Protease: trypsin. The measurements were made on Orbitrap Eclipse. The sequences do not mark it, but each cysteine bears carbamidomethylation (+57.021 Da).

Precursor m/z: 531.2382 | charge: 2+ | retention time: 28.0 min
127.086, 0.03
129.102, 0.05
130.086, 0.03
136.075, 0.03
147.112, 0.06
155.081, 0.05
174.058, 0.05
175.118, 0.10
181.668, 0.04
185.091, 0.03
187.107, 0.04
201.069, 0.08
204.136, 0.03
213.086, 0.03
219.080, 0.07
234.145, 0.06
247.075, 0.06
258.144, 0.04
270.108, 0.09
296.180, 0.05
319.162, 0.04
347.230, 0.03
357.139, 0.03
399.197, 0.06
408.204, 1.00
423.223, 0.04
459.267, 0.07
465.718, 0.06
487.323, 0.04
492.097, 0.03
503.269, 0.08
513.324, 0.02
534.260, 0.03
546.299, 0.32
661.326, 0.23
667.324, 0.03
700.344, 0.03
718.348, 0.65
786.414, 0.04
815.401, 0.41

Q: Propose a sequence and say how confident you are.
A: MDPGDSGQVR
Certainty: 99%

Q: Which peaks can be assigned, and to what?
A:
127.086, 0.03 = int(PG-CO)
129.102, 0.05 = ?
130.086, 0.03 = ?
136.075, 0.03 = ?
147.112, 0.06 = ?
155.081, 0.05 = int(PG)
174.058, 0.05 = ?
175.118, 0.10 = y(1)
181.668, 0.04 = ?
185.091, 0.03 = int(DP-CO)
187.107, 0.04 = ?
201.069, 0.08 = ?
204.136, 0.03 = ?
213.086, 0.03 = int(DP)
219.080, 0.07 = a(2)
234.145, 0.06 = ?
247.075, 0.06 = b(2)
258.144, 0.04 = ?
270.108, 0.09 = int(DPG)
296.180, 0.05 = ?
319.162, 0.04 = ?
347.230, 0.03 = ?
357.139, 0.03 = int(PGDS)
399.197, 0.06 = y(8)-H2O++
408.204, 1.00 = y(8)++
423.223, 0.04 = ?
459.267, 0.07 = y(4)
465.718, 0.06 = y(9)++
487.323, 0.04 = ?
492.097, 0.03 = ?
503.269, 0.08 = ?
513.324, 0.02 = ?
534.260, 0.03 = ?
546.299, 0.32 = y(5)
661.326, 0.23 = y(6)
667.324, 0.03 = ?
700.344, 0.03 = ?
718.348, 0.65 = y(7)
786.414, 0.04 = ?
815.401, 0.41 = y(8)

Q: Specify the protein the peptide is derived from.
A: Conserved protein (Rv1232c, O86315), residues 268 to 277.